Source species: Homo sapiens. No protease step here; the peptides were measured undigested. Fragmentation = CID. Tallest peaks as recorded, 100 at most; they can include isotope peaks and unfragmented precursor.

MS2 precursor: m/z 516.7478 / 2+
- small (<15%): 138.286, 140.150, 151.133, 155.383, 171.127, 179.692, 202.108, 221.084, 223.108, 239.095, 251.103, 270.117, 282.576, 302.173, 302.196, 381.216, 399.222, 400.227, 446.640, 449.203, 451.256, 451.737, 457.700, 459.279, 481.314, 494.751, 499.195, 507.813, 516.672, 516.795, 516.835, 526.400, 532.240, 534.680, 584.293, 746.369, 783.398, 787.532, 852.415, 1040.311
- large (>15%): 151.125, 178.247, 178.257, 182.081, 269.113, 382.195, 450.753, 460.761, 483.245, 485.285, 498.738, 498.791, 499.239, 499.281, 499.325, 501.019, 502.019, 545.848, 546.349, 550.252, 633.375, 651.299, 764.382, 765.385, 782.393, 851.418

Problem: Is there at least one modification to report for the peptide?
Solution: Nope.

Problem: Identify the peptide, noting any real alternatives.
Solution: SYPTTTISY (confidence 99%)

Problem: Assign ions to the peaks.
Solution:
182.081 → y1
223.108 → a2
251.103 → b2
269.113 → y2
270.117 → y2+i
302.173 → internal TIS
382.195 → y3
449.203 → b4
483.245 → y4
532.240 → b5-18
550.252 → b5
584.293 → y5
651.299 → b6
746.369 → b7-18
764.382 → b7
765.385 → b7+i
782.393 → y7
783.398 → y7+i
851.418 → b8
852.415 → b8+i

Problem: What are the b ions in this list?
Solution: b2, b4, b5, b6, b7 and b8.

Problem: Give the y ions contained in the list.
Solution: y1, y2, y3, y4, y5 and y7.